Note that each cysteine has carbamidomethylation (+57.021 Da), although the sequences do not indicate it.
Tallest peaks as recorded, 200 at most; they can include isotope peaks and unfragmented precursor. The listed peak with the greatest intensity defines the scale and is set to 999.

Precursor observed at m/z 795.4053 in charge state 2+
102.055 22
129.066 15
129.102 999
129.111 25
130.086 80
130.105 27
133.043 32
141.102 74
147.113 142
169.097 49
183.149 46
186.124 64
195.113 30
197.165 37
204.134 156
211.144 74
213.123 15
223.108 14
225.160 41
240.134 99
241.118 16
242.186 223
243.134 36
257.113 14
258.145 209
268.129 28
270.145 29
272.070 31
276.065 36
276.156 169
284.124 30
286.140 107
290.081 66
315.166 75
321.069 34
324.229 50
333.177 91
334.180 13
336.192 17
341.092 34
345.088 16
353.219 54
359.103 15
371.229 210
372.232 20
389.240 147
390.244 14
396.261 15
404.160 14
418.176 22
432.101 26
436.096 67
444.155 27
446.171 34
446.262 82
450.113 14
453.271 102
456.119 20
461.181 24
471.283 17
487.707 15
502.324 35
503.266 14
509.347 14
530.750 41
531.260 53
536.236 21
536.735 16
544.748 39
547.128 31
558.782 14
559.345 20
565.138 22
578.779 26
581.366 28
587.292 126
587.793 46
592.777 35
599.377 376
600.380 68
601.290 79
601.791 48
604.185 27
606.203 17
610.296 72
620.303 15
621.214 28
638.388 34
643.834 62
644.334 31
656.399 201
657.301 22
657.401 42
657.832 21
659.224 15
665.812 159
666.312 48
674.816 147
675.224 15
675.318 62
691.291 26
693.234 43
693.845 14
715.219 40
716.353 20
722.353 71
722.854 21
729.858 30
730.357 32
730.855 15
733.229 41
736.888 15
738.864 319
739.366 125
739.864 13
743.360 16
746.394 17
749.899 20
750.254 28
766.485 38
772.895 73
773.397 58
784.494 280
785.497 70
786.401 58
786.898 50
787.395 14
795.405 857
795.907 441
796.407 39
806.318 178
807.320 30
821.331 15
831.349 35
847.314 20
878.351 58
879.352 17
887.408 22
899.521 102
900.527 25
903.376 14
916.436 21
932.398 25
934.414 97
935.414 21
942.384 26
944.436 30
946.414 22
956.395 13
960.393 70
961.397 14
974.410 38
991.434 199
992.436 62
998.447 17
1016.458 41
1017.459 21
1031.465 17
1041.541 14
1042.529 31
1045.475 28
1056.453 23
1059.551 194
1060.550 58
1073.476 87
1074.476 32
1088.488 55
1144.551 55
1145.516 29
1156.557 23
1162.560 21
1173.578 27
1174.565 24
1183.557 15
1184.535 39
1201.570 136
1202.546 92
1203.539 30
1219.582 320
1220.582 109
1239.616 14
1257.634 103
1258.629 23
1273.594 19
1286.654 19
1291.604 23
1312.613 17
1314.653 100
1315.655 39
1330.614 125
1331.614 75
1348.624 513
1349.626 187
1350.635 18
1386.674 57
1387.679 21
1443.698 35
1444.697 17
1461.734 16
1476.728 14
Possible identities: no confident match
Observed mass: 1588.796 Da

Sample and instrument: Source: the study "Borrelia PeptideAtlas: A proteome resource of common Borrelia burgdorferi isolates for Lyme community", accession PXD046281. The sample originates from Borreliella burgdorferi.